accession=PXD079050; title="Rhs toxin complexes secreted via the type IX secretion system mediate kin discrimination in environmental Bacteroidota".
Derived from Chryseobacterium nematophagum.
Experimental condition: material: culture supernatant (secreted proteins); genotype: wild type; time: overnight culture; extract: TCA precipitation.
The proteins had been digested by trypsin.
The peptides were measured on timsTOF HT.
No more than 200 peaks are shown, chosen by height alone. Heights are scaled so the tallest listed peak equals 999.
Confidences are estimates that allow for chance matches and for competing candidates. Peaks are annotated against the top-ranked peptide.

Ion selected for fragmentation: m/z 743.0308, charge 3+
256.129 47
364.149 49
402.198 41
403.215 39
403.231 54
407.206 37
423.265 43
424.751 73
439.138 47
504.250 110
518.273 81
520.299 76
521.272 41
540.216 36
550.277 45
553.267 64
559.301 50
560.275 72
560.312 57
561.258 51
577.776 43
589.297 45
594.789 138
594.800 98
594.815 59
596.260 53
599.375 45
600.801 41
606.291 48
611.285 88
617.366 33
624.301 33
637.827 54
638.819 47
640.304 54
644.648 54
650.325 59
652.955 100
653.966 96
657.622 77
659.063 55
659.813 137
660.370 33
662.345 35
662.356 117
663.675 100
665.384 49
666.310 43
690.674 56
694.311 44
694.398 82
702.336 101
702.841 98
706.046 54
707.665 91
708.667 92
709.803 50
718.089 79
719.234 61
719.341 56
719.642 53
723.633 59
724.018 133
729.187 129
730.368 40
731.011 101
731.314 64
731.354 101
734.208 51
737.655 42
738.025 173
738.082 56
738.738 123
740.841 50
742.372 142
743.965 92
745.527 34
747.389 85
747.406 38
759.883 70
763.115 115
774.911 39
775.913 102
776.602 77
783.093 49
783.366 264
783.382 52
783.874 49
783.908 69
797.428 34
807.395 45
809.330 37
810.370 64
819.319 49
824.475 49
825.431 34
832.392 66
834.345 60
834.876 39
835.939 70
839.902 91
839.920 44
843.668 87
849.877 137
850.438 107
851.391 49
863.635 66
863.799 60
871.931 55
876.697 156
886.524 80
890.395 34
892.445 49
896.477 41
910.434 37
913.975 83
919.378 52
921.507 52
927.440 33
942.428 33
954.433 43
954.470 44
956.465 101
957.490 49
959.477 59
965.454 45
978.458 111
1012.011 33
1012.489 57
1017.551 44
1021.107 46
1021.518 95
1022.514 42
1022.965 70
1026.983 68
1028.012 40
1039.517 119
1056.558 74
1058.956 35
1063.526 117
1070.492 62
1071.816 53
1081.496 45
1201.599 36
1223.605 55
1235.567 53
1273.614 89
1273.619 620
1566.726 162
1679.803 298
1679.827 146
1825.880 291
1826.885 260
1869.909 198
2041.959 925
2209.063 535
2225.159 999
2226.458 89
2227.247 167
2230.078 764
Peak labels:
m/z 403.231: y3 +IDR
m/z 660.370: y5 +EK
m/z 747.406: y6 +S
m/z 1039.517: y8 +Q[Deamidated]Y
m/z 1273.619: y10 +PH
m/z 783.366: y12²⁺ +YE
m/z 839.902: y13²⁺ +I
m/z 1825.880: y14 +F
m/z 2041.959: y16 +SE
m/z 724.018: y17³⁺ +K
m/z 402.198: b4
m/z 662.356: b6 +FI
m/z 954.470: b8 +YE
m/z 594.789: b10²⁺ +PH
m/z 740.841: b12²⁺ +Q[Deamidated]Y
m/z 1026.983: b17²⁺
m/z 730.368: y6-NH3
m/z 892.445: y7-H2O
m/z 256.129: b3-NH3
m/z 364.149: int(SEF)
m/z 553.267: int(EFIY)
m/z 783.874: y12²⁺ isotope
m/z 1826.885: y14 isotope
Plausible peptides:
1. GKSEFIYEPHQ[Deamidated]YSEKIDR [0.95]
Modified residues: deamidation on Q11 | Calculated monoisotopic mass: 2226.0593 Da | Share of listed intensity explained: 23% | Order not shown by the fragments: S3-E4, Y7-E8, P9-H10, Q11-Y12, E14-K15, I16-D17